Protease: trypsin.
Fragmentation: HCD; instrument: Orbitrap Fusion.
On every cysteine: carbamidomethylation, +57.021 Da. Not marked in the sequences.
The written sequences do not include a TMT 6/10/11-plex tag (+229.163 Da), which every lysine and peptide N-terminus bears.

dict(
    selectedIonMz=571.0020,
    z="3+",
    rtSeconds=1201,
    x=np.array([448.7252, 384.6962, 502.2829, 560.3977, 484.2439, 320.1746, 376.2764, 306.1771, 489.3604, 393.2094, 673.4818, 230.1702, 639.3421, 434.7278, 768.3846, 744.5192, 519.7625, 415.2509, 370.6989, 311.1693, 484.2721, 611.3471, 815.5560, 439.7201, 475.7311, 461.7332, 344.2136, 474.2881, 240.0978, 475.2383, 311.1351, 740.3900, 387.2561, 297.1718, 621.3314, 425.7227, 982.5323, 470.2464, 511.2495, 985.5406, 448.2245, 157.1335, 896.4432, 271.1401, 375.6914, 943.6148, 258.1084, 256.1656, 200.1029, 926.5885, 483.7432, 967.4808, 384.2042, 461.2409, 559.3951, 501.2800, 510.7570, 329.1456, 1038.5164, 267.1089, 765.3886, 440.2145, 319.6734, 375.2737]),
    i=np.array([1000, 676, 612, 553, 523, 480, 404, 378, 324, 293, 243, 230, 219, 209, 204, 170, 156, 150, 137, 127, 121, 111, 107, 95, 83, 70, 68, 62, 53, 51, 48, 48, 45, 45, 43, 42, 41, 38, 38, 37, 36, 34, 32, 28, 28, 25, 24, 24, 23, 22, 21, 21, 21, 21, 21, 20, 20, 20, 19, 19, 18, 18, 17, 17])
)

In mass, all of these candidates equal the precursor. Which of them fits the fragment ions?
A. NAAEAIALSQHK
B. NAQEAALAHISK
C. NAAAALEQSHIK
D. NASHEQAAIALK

Final answer: D, NASHEQAAIALK.

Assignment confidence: 99%
Explained peaks: int. QA (200.10) | cleaved tag (230.17) | int. EQ-H2O (240.10) | int. AAI (256.17) | int. EQ (258.11) | int. HE (267.11) | int. QAA (271.14) | int. EQA-H2O (311.14) | b4-H2O 2+ (311.17) | b4 2+ (320.17) | int. EQA (329.15) | b1 (344.21) | b5-H2O 2+ (375.69) | y1 (376.28) | b5 2+ (384.70) | a2 (387.26) | b2 (415.25) | b6-H2O 2+ (439.72) | b6-NH3 2+ (440.21) | b6 2+ (448.73) | a3 (474.29) | b7-H2O 2+ (475.24) | b7-NH3 2+ (475.73) | b7 2+ (484.24) | b3-H2O (484.27) | y2 (489.36) | b3 (502.28) | b8-H2O 2+ (510.76) | b8-NH3 2+ (511.25) | b8 2+ (519.76) | y3 (560.40) | a4 (611.35) | b4-H2O (621.33) | b4 (639.34) | y4 (673.48) | a5 (740.39) | y5 (744.52) | b5 (768.38) | y6 (815.56) | b6 (896.44) | y7-NH3 (926.59) | y7 (943.61) | b7 (967.48) | b8 (1038.52)